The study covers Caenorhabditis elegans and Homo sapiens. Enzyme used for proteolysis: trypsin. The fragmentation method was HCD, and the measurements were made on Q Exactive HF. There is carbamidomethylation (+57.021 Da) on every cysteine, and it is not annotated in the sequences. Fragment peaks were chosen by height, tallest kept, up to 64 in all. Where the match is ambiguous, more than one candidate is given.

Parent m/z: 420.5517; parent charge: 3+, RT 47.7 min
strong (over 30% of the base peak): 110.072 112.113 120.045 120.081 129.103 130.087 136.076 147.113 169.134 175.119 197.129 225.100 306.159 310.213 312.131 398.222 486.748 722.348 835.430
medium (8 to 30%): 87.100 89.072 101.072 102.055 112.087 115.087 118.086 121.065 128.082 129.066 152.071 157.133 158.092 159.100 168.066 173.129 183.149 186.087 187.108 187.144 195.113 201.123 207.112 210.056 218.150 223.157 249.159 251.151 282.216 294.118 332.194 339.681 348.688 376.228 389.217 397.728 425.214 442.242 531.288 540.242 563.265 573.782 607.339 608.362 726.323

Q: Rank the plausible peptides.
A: LSSHIDFQGQK (near certain, 99%)

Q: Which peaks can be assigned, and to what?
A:
101.072 imm Q
110.072 imm H
120.081 imm F
129.103 y1-H2O
130.087 y1-NH3
147.113 y1
173.129 a2
201.123 b2
294.118 int(SSH-H2O)
312.131 int(SSH)
332.194 y3
425.214 b4
442.242 y4-H2O
486.748 y8++
573.782 y10++
722.348 y6
835.430 y7

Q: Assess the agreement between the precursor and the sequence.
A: We calculate m/z 420.5508, so the error is +2.1 ppm.

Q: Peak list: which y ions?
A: y1, y3, y6, y7, y8 and y10.

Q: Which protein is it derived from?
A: Signal peptidase complex subunit 1 (spcs-1, O44953, Caenorhabditis elegans), residues 15 to 25.

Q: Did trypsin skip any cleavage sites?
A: It has none.